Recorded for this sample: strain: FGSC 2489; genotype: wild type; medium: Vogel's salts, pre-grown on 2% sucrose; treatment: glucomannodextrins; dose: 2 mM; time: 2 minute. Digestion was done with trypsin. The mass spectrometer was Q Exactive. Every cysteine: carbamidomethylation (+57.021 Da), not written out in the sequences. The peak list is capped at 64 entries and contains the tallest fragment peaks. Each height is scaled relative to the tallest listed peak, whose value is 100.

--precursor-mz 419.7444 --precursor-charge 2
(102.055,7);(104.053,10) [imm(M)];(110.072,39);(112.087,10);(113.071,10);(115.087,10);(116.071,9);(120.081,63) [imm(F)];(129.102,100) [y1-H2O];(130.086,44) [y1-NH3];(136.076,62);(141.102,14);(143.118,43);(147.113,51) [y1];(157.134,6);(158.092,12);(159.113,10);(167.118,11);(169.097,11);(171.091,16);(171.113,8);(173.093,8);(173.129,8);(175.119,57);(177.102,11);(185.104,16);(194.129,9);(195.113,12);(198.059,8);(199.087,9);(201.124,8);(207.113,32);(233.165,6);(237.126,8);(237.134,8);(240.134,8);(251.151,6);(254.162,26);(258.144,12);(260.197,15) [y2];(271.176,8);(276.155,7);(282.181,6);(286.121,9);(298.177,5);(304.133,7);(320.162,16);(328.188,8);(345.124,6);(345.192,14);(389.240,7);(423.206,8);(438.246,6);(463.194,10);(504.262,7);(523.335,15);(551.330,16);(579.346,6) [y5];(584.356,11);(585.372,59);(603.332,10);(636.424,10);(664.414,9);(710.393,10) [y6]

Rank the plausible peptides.
KMTAFIK (secure)

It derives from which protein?
V-type proton ATPase subunit E (vma-4, Q01278), residues 18 to 24.